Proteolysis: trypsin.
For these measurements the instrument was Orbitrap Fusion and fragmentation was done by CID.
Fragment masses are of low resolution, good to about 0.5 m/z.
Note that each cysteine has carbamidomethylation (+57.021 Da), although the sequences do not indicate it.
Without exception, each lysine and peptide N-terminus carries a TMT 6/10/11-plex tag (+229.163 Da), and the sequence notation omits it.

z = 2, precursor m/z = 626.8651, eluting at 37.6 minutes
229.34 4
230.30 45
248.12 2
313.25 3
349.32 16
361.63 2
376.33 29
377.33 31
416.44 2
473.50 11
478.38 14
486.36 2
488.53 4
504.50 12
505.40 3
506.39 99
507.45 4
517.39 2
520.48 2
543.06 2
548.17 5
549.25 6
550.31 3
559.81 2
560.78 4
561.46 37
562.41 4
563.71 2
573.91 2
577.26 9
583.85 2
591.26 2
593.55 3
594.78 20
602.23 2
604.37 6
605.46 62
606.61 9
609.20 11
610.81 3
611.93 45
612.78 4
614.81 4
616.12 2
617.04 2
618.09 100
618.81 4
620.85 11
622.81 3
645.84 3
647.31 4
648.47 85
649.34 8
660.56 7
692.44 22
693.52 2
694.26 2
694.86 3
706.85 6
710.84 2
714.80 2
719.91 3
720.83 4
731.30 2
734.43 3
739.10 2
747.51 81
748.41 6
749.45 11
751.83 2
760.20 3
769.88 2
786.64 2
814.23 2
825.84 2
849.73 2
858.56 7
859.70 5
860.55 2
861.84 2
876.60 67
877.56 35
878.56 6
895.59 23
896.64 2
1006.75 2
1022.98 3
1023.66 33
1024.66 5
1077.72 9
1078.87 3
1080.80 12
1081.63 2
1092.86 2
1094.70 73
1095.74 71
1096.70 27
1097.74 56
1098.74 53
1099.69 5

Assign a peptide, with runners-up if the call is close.
FEVSGQK
Confidence: 99%

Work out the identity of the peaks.
349.32 -> a1, 376.33 -> y1, 377.33 -> b1, 478.38 -> a2, 504.50 -> y2, 505.40 -> y2 iso1, 506.39 -> b2, 507.45 -> b2 iso1, 561.46 -> y3, 562.41 -> y3 iso1, 605.46 -> b3, 606.61 -> b3 iso1, 618.09 -> prec-H2O++, 648.47 -> y4, 649.34 -> y4 iso1, 692.44 -> b4, 693.52 -> b4 iso1, 747.51 -> y5, 748.41 -> y5 iso1, 749.45 -> b5, 858.56 -> y6-H2O, 876.60 -> y6